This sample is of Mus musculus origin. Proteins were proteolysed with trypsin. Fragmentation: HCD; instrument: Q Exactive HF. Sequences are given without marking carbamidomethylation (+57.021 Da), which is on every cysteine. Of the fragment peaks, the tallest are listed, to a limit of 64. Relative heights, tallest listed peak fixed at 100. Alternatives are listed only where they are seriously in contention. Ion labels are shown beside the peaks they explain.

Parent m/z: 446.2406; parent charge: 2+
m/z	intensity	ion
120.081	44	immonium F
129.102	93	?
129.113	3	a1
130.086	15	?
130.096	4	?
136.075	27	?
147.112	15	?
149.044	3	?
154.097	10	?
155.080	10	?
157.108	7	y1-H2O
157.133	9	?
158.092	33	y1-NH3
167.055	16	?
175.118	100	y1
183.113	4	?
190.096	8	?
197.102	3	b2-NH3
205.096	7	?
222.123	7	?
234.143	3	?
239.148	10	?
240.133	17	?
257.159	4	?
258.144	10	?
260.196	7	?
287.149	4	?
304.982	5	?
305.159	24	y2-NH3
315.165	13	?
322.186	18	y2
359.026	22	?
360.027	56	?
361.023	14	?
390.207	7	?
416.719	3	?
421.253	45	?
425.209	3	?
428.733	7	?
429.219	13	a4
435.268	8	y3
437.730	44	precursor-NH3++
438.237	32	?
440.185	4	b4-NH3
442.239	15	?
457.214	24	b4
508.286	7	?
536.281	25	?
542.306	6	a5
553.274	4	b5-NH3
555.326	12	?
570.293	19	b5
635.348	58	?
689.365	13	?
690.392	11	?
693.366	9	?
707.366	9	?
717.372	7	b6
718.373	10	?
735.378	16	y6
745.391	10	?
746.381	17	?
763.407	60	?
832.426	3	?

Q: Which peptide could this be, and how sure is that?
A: RGNELFR
Probability: 98%
Close rivals: -

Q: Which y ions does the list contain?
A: y1, y2, y3 and y6.